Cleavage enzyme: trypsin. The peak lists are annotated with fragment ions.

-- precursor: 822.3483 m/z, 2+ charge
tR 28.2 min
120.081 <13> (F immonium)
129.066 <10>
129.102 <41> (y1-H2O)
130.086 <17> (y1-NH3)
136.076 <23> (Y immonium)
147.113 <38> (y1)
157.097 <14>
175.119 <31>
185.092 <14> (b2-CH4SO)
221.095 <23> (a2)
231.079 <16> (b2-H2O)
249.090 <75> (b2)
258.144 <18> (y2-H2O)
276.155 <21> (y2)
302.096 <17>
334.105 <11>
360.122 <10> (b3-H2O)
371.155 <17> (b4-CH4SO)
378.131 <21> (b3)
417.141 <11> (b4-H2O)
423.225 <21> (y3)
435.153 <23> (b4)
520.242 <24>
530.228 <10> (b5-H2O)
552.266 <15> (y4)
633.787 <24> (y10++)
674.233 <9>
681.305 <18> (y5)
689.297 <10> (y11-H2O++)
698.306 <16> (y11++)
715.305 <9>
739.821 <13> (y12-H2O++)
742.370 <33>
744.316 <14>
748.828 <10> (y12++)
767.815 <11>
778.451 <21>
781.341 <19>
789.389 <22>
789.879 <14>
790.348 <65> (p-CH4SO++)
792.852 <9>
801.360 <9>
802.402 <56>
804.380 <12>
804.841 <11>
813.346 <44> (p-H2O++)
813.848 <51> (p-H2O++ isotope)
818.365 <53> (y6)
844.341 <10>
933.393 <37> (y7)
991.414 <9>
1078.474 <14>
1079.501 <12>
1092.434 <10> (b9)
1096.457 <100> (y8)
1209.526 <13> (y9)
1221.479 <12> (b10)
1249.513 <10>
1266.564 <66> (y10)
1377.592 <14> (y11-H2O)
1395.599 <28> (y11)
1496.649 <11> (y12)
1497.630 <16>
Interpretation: M[+15.9949]TEGIYDHEEFEK
Reliability: 99%
Other contenders: -
Mods: oxidation on M1 | Mass error: -0.0 ppm | Bond coverage: 12 of 12 | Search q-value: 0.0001 | Observed mass: 1642.682 Da | Residues whose order the peaks leave open: none